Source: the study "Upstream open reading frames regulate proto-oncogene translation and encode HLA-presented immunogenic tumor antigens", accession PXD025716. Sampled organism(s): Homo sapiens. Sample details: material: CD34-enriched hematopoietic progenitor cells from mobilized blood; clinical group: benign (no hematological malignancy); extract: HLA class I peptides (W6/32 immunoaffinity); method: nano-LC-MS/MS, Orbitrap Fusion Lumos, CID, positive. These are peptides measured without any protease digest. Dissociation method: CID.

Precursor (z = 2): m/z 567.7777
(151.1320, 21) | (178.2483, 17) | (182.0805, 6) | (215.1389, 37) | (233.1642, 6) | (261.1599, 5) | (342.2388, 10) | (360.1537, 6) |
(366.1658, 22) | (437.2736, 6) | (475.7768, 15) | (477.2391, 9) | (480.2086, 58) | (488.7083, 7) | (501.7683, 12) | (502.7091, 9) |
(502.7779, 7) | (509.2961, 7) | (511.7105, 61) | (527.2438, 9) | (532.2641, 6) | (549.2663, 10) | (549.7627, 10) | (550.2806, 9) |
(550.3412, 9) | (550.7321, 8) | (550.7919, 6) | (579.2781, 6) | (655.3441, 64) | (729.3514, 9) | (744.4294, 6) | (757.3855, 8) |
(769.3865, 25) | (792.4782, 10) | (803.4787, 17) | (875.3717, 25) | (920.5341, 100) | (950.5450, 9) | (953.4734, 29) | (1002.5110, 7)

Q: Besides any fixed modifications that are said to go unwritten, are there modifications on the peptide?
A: No.

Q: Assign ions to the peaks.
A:
ion	m/z
b6	655.3441
y4	480.2086
b9	953.4734
b7	769.3865
y3	366.1658
y7-H2O	757.3855
y1	182.0805
b3	360.1537
y5	579.2781

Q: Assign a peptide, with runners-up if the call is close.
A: DPFPVVNPSY 99%
Likely interfering peptide: ALFPHLLQPV, charge 2, m/z 567.84; its peaks: y2 215.1389, b7 792.4782, y7 803.4787, b8 920.5341, y8 950.5450